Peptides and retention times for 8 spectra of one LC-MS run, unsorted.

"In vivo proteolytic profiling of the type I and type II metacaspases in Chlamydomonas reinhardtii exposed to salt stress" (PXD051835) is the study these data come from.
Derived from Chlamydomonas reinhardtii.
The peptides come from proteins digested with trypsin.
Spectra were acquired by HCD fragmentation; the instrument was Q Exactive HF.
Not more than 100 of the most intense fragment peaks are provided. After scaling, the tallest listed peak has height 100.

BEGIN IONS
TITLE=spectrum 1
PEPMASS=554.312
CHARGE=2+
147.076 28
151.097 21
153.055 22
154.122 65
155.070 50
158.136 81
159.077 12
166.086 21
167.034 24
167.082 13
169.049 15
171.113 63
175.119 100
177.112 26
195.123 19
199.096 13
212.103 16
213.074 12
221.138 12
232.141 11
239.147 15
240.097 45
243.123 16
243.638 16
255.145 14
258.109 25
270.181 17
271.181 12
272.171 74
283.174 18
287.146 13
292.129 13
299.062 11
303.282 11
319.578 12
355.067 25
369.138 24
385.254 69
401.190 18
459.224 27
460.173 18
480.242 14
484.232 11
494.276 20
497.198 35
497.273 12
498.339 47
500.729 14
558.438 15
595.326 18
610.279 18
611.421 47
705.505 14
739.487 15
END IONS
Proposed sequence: (pyro)-QQEQLLLPR (very high)
Ions assigned:
m/z 175.119: y1
m/z 212.103: a2
m/z 240.097: b2
m/z 255.145: y2-NH3
m/z 272.171: y2
m/z 369.138: b3
m/z 385.254: y3
m/z 497.198: b4
m/z 498.339: y4
m/z 610.279: b5
m/z 611.421: y5
m/z 739.487: y6
Elution time: 116.5 minutes

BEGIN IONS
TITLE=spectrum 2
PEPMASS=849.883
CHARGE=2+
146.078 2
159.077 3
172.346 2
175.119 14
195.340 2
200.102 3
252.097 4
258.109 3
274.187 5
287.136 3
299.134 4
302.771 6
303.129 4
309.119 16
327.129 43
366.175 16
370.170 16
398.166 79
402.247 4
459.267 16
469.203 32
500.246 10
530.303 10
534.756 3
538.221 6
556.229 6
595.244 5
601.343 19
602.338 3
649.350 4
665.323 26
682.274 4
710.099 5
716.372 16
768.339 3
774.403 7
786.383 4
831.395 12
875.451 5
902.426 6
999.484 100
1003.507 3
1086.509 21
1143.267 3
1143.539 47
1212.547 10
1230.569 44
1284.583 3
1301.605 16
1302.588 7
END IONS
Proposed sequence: (pyro)-QASGAASGSPADDAAGGAVR (very high)
Ions assigned:
m/z 159.077: int AS
m/z 175.119: y1
m/z 200.102: int GAA
m/z 252.097: b3-H2O
m/z 258.109: int DAA
m/z 274.187: y2
m/z 287.136: int ASGA
m/z 299.134: a4
m/z 303.129: int ASGS
m/z 309.119: b4-H2O
m/z 327.129: b4
m/z 370.170: a5
m/z 398.166: b5
m/z 402.247: y4
m/z 459.267: y5
m/z 469.203: b6
m/z 500.246: y11²⁺
m/z 530.303: y6
m/z 534.756: y12-H2O²⁺
m/z 538.221: b7-H2O
m/z 595.244: b8-H2O
m/z 601.343: y7
m/z 682.274: b9-H2O
m/z 716.372: y8
m/z 831.395: y9
m/z 902.426: y10
m/z 999.484: y11
m/z 1086.509: y12
m/z 1143.539: y13
m/z 1230.569: y14
m/z 1284.583: y15-NH3
m/z 1301.605: y15
Elution time: 57.8 minutes

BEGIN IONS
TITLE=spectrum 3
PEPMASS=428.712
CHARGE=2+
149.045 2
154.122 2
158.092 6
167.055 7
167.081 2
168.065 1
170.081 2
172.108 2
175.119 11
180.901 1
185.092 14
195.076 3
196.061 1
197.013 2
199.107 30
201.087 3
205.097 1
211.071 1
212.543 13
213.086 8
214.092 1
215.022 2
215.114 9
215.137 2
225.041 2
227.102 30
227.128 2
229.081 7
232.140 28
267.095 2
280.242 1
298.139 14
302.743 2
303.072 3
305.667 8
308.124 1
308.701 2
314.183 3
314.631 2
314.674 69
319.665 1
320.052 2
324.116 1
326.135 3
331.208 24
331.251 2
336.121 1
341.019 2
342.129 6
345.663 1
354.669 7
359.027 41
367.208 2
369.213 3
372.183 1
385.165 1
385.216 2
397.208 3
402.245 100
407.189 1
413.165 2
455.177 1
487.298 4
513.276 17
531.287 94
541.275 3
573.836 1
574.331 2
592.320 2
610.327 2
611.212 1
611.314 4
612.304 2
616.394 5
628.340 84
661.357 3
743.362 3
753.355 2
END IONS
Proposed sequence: (ac)-ADPEAVGR (very high)
Ions assigned:
m/z 158.092: y1-NH3
m/z 175.119: y1
m/z 185.092: int DP-CO
m/z 199.107: int PE-CO
m/z 201.087: a2
m/z 211.071: b2-H2O
m/z 213.086: int DP
m/z 215.114: y2-NH3
m/z 227.102: int PE
m/z 229.081: b2
m/z 232.140: y2
m/z 298.139: a3
m/z 305.667: y6-H2O²⁺
m/z 308.124: b3-H2O
m/z 314.183: y3-NH3
m/z 314.674: y6²⁺
m/z 324.116: int DPE-H2O
m/z 326.135: b3
m/z 331.208: y3
m/z 342.129: int DPE
m/z 372.183: y7²⁺
m/z 385.216: y4-NH3
m/z 397.208: int PEAV
m/z 402.245: y4
m/z 413.165: int DPEA
m/z 455.177: b4
m/z 513.276: y5-H2O
m/z 531.287: y5
m/z 610.327: y6-H2O
m/z 611.314: y6-NH3
m/z 628.340: y6
m/z 743.362: y7
Elution time: 46.2 minutes

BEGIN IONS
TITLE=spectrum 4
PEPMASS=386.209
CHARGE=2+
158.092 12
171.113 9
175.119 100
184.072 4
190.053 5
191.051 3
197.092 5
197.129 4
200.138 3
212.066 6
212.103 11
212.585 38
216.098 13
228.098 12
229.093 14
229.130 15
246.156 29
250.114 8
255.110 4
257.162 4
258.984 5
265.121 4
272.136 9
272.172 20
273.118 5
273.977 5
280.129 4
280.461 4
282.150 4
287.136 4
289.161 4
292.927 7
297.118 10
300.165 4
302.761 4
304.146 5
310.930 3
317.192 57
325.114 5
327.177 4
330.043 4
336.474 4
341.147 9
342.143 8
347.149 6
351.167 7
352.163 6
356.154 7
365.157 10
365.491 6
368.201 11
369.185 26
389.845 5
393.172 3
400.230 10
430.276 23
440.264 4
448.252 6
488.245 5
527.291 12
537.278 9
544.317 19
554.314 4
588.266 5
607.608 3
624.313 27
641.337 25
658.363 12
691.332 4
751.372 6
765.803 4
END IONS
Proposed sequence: (ac)-ANNLAAR (very high)
Ions assigned:
m/z 158.092: y1-NH3
m/z 175.119: y1
m/z 228.098: b2
m/z 229.093: int NN
m/z 229.130: y2-NH3
m/z 246.156: y2
m/z 300.165: y3-NH3
m/z 317.192: y3
m/z 325.114: b3-NH3
m/z 342.143: b3
m/z 430.276: y4
m/z 527.291: y5-NH3
m/z 544.317: y5
m/z 641.337: y6-NH3
m/z 658.363: y6
Elution time: 42.0 minutes

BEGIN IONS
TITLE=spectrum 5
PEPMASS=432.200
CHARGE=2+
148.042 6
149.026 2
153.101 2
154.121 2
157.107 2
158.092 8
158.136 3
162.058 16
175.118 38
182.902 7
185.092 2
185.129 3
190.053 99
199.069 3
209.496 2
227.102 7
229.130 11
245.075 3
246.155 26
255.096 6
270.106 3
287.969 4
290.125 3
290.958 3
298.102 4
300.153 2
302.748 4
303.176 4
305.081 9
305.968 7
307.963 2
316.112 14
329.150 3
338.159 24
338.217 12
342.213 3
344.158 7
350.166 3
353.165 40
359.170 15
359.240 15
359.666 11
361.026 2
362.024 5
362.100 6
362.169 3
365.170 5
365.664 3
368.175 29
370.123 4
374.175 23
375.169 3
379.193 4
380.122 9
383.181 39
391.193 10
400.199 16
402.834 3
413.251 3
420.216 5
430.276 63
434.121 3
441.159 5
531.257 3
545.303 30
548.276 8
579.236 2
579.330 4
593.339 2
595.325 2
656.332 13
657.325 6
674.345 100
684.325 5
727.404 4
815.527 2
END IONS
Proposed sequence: (ac)-M(ox)EDALAR (very high)
Ions assigned:
m/z 157.107: y1-H2O
m/z 158.092: y1-NH3
m/z 162.058: a1
m/z 175.118: y1
m/z 185.129: int AL
m/z 190.053: b1
m/z 229.130: y2-NH3
m/z 245.075: int ED
m/z 246.155: y2
m/z 255.096: b2-CH4SO
m/z 298.102: int EDA-H2O
m/z 300.153: int DAL
m/z 316.112: int EDA
m/z 342.213: y3-NH3
m/z 359.240: y3
m/z 370.123: b3-CH4SO
m/z 400.199: precursor-CH4SO²⁺
m/z 413.251: y4-NH3
m/z 430.276: y4
m/z 434.121: b3
m/z 441.159: b4-CH4SO
m/z 545.303: y5
m/z 656.332: y6-H2O
m/z 674.345: y6
Elution time: 46.8 minutes

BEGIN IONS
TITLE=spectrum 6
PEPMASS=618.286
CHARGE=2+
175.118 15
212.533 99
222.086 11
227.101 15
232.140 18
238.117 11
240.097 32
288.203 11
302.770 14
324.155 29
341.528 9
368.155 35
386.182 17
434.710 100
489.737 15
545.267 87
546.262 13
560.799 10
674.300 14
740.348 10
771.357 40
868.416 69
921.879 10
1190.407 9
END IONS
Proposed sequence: (pyro)-QQQPPEPSEGR (very high)
Ions assigned:
m/z 175.118: y1
m/z 222.086: b2-H2O
m/z 227.101: int PE
m/z 232.140: y2
m/z 240.097: b2
m/z 324.155: int PPE
m/z 368.155: b3
m/z 386.182: y7²⁺
m/z 434.710: y8²⁺
m/z 489.737: y9-H2O²⁺
m/z 545.267: y5
m/z 674.300: y6
m/z 771.357: y7
m/z 868.416: y8
Elution time: 38.2 minutes

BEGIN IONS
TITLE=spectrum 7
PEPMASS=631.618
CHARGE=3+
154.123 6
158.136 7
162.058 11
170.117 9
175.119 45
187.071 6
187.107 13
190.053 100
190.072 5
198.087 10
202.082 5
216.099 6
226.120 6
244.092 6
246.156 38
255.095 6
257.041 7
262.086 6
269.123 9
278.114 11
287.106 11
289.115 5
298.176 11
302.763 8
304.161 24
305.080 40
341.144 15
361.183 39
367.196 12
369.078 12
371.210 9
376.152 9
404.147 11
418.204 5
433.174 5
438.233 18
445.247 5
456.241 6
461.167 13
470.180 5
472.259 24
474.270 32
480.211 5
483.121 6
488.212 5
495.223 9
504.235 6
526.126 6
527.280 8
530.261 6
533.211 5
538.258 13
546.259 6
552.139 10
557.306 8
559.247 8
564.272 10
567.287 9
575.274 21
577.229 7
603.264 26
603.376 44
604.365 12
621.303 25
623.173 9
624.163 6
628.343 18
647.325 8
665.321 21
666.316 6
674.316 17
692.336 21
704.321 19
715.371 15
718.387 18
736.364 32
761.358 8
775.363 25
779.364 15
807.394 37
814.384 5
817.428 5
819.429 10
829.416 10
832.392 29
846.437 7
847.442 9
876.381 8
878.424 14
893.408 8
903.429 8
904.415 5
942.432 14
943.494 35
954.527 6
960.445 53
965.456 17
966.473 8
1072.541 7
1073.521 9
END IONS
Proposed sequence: (ac)-M(ox)DVGASSNIGAGTAGQGDAR (very high)
Ions assigned:
m/z 162.058: a1
m/z 175.119: y1
m/z 190.053: b1
m/z 198.087: int GAS-H2O
m/z 216.099: int GAS
m/z 244.092: int GDA
m/z 246.156: y2
m/z 289.115: int SSN
m/z 305.080: b2
m/z 361.183: y3
m/z 376.152: a3
m/z 404.147: b3
m/z 418.204: y4
m/z 433.174: a4
m/z 461.167: b4
m/z 530.261: y18³⁺
m/z 546.259: y5
m/z 674.316: y7
m/z 775.363: y8
m/z 814.384: y9-H2O
m/z 832.392: y9
m/z 903.429: y10
m/z 942.432: y11-H2O
m/z 960.445: y11
m/z 1073.521: y12
Elution time: 64.8 minutes

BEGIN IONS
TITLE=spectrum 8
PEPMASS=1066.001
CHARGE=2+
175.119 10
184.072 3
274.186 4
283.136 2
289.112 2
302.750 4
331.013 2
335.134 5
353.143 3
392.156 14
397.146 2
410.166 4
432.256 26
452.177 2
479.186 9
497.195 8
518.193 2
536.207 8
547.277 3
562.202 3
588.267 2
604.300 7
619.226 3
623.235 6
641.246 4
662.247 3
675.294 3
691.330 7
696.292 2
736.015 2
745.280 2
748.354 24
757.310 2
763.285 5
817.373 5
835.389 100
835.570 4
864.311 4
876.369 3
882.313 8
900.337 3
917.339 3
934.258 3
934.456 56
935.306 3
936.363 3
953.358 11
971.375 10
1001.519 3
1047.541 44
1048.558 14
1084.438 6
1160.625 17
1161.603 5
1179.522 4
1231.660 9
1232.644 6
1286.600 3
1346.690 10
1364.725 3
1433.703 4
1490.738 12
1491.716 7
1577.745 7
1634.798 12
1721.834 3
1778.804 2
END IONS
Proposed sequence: (pyro)-QPGSGSGSGSDALLVSGSGDGTVR (very high)
Ions assigned:
m/z 175.119: y1
m/z 274.186: y2
m/z 289.112: int GSGS
m/z 335.134: b4-H2O
m/z 353.143: b4
m/z 392.156: b5-H2O
m/z 410.166: b5
m/z 432.256: y4
m/z 479.186: b6-H2O
m/z 497.195: b6
m/z 536.207: b7-H2O
m/z 547.277: y5
m/z 604.300: y6
m/z 623.235: b8-H2O
m/z 641.246: b8
m/z 691.330: y7
m/z 748.354: y8
m/z 817.373: y9-H2O
m/z 835.389: y9
m/z 882.313: b11-H2O
m/z 900.337: b11
m/z 934.456: y10
m/z 953.358: b12-H2O
m/z 971.375: b12
m/z 1047.541: y11
m/z 1084.438: b13
m/z 1160.625: y12
m/z 1179.522: b14-H2O
m/z 1231.660: y13
m/z 1346.690: y14
m/z 1433.703: y15
m/z 1490.738: y16
m/z 1577.745: y17
m/z 1634.798: y18
m/z 1721.834: y19
Elution time: 101.4 minutes